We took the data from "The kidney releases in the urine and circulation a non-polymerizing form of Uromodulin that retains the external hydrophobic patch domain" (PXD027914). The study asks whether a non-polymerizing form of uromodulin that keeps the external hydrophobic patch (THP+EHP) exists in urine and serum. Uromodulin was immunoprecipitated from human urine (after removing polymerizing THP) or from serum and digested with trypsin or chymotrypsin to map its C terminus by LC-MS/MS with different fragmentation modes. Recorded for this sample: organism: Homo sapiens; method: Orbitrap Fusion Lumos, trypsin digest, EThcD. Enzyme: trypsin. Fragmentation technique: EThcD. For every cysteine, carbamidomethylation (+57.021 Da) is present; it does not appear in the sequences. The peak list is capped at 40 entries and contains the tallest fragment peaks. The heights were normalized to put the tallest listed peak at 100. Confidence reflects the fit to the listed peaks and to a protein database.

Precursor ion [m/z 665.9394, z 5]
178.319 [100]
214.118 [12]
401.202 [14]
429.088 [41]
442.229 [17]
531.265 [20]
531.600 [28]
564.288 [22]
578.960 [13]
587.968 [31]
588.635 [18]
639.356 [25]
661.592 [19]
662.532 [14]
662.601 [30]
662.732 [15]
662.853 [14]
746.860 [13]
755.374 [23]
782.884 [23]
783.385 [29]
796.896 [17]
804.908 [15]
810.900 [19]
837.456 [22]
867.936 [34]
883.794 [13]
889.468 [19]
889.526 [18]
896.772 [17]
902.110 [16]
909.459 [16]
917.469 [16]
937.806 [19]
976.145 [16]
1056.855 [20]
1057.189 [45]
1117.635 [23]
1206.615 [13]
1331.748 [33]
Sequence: HQSGIVTPRPACGMVVAFDVLASDREDLER, probability 0.90
Molecular formula: C141H229N43O46S2; Calculated mass: 3324.6343 Da; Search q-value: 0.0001; Neutral mass: 3324.661 Da; Order taken from the database: H1-V6, T7-P8, R9-M14, F18-D24, R25-E26, L28-E29
Fragment annotation: z6^2+ = 401.202 | b15^3+ = 531.265 | b15^3+ iso1 = 531.600 | b16^3+ = 564.288 | y15^3+ = 578.960 | b17^3+ = 587.968 | c6 = 639.356 | parent-NH3^5+ = 662.532 | parent-NH3^5+ iso1 = 662.732 | b14^2+ = 746.860 | c14^2+ = 755.374 | y13^2+ = 782.884 | y13^2+ iso1 = 783.385 | c15^2+ = 804.908 | c8 = 837.456 | y15^2+ = 867.936 | z24^3+ = 896.772 | y24^3+ = 902.110 | z16^2+ = 909.459 | y16^2+ = 917.469 | c26^3+ = 937.806 | c27^3+ = 976.145 | c29^3+ = 1056.855 | c29^3+ iso1 = 1057.189